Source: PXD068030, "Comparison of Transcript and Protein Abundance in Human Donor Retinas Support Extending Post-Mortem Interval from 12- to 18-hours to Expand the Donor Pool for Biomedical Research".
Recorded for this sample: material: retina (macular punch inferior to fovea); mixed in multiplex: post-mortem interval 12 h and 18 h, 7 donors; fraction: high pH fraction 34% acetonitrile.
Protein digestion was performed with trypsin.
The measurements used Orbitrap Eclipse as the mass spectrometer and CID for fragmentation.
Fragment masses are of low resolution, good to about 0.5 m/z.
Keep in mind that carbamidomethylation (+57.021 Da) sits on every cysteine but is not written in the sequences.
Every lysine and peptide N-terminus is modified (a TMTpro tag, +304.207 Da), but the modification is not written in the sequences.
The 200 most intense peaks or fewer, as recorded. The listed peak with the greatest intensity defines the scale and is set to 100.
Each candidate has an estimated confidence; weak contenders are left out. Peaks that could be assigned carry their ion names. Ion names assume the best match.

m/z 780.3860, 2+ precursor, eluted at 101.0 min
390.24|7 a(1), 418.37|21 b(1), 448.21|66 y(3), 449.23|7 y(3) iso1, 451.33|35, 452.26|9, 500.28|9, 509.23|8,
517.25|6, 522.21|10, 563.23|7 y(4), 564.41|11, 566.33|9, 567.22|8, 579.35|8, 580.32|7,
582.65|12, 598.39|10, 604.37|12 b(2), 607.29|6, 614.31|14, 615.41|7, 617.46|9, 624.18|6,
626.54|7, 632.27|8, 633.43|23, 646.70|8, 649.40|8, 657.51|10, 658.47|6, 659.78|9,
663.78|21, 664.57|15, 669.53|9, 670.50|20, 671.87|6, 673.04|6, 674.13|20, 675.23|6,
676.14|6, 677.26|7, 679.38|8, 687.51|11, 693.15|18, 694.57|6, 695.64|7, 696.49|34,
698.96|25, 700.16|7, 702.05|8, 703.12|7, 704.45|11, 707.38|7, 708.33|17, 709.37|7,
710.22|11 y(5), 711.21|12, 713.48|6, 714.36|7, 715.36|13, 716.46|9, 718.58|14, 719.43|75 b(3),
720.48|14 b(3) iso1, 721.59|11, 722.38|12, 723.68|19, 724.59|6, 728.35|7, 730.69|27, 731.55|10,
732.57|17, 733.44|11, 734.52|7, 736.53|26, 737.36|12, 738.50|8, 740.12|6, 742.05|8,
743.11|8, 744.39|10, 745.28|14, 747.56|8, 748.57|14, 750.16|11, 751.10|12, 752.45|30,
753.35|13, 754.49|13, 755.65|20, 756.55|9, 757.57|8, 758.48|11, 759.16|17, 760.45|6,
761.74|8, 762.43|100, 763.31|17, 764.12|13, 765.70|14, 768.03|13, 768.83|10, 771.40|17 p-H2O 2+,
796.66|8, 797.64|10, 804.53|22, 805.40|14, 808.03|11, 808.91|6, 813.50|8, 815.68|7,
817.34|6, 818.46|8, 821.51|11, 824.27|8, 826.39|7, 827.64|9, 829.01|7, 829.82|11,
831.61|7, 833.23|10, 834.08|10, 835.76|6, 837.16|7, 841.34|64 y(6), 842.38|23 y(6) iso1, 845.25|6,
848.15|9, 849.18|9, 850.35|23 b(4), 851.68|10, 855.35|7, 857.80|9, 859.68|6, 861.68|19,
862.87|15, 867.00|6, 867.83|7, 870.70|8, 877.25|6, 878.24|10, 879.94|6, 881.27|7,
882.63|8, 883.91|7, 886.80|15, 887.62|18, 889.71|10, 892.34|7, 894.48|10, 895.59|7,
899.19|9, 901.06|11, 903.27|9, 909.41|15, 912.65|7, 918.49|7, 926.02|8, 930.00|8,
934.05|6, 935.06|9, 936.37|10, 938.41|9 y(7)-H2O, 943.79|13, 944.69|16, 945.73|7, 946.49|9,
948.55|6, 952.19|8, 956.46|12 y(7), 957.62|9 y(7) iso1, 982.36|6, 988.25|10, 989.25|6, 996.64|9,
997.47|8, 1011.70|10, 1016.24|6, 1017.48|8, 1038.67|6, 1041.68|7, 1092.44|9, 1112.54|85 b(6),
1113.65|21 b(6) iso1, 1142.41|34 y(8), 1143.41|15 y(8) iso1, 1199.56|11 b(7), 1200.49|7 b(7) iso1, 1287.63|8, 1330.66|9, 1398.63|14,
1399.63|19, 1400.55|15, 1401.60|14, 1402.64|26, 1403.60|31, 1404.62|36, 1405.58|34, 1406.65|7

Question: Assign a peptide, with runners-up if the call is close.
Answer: LWDMFDSWR
Posterior probability: 0.99

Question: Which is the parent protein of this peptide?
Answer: Periodic tryptophan protein 2 homolog (PWP2, Q15269), residues 527 to 535.

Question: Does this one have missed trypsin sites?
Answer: The peptide contains none.

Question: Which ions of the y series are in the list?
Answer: y3, y4, y5, y6, y7 and y8.

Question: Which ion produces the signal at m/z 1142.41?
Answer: Peak m/z 1142.41 -> y(8): the last 8 residues (WDMFDSWR), charge 1+.